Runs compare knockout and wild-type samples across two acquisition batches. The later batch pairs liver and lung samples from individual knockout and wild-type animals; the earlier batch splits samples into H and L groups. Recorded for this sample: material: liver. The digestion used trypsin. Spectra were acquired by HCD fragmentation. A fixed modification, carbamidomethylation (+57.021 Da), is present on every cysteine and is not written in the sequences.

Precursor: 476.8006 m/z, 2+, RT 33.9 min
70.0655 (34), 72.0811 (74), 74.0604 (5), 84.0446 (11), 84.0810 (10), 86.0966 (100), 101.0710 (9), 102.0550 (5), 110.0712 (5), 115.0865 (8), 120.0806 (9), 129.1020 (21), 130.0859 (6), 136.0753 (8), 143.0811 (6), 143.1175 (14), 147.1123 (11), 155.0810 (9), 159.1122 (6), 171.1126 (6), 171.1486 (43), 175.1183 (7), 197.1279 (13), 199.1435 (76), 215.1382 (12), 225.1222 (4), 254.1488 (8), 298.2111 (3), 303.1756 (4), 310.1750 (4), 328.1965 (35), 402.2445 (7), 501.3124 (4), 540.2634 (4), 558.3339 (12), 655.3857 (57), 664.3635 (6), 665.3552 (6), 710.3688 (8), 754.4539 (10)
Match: VVVPGVVGAR
Probability correct: 99%
PTMs: none
Elemental formula: C43H77N13O11
Theoretical neutral mass: 951.5866 Da
Precursor error: +0.1 ppm
Matched intensity: 58%
Bond coverage: 7 of 9
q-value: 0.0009
Neutral mass: 951.587 Da
Peak identities: 199.14 b(2)+, 72.08 V immonium, 655.39 y(7)+, 171.15 a(2)+, 328.20 y(7)++, 70.07 P immonium, 197.13 internal VP, 558.33 y(6)+, 754.45 y(8)+, 155.08 internal PG, 254.15 internal VPG, 175.12 y(1)+, 402.24 y(4)+, 303.18 y(3)+, 501.31 y(5)+, 298.21 b(3)+